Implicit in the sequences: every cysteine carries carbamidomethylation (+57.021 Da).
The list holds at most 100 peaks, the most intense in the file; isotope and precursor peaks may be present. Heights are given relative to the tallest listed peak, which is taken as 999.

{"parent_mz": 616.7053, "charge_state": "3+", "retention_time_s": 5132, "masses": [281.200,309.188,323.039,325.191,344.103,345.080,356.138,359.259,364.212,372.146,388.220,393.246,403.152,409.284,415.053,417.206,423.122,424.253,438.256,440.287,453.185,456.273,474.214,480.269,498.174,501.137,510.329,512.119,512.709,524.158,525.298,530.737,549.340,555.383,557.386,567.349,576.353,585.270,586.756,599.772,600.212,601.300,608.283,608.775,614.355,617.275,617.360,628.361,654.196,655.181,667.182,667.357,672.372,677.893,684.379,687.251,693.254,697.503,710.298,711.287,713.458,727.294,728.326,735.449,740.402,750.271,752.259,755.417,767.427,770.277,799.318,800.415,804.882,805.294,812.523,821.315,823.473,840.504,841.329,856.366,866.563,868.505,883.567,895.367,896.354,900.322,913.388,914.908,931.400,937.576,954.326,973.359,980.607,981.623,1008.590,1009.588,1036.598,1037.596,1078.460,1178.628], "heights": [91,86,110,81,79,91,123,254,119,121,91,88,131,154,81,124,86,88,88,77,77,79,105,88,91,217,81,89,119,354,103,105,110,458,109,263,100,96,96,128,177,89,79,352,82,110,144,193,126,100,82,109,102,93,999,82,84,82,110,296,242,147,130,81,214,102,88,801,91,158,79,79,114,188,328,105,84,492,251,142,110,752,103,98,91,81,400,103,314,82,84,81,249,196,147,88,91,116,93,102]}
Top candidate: RWILDALPAVGTPVIVK
Confidence in the match: 99%
Alternative assignments: none found
Mods: none
Calculated mass: 1847.1033 Da
Precursor mass error: -5.0 ppm
Backbone bonds with an ion: 9 of 16
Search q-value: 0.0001
Measured neutral mass: 1847.094 Da
Order not fixed by the main ion series: R1-I3, L4-D5, G11-T12, P13-V14, I15-K17
Identified fragments: 359.259 [y3], 555.383 [y5], 713.458 [y7], 812.523 [y8], 883.567 [y9], 980.607 [y10], 456.273 [b3], 684.379 [b5], 755.417 [b6], 868.505 [b7], 1036.598 [b9], 438.256 [b3-18], 667.357 [b5-17], 840.504 [a7], 409.284 [PVIV internal], 1037.596 [b9 M+1]

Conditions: Digested with trypsin. Instrument | timsTOF Pro.